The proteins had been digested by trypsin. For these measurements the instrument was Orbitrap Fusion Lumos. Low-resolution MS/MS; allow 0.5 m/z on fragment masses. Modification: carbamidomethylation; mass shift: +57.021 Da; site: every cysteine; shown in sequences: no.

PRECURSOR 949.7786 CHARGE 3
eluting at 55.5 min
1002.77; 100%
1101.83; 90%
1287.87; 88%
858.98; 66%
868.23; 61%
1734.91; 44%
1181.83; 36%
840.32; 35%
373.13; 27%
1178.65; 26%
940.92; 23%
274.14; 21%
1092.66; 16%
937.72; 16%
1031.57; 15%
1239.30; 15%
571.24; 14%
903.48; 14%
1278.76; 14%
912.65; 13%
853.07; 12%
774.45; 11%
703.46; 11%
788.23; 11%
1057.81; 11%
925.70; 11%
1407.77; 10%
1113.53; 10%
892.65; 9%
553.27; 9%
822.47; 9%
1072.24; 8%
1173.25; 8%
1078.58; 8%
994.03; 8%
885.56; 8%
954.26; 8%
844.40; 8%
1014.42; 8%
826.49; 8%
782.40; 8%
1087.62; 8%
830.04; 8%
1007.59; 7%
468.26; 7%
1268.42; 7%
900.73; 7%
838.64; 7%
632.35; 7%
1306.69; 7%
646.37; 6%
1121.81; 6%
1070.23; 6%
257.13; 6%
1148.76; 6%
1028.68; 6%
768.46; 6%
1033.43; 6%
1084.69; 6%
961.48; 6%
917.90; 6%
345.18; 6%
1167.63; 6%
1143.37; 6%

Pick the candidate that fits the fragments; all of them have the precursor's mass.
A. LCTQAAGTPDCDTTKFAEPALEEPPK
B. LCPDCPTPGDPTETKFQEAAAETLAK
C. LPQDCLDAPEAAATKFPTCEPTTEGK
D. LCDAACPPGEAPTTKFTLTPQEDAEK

B

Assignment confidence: very strong, 99%
What each peak is: 632.35 [y6]; 703.46 [y7 +A]; 774.45 [y8 +A]; 903.48 [y9 +E]; 1031.57 [y10 +Q]; 1178.65 [y11 +F]; 1306.69 [y12 +K]; 1407.77 [y13 +T]; 1734.91 [y16 +PTE]; 868.23 [y16^2+]; 925.70 [y17^2+ +D]; 954.26 [y18^2+ +G]; 1002.77 [y19^2+ +P]; 1101.83 [y21^2+ +PT]; 1181.83 [y22^2+ +C]; 788.23 [y22^3+]; 1239.30 [y23^2+ +D]; 1287.87 [y24^2+ +P]; 274.14 [b2 +LC]; 646.37 [b5 +PDC]; 844.40 [b7 +PT]; 1113.53 [b10 +PGD]; 885.56 [y9-H2O]; 1092.66 [y21-H2O^2+]; 1278.76 [y24-H2O^2+]; 257.13 [b2-NH3]; 468.26 [b4-H2O]; 1028.68 [b18-H2O^2+]; 853.07 [y24-H2O^3+ or y24-NH3^3+]; 858.98 [y24^3+ or y16-H2O^2+]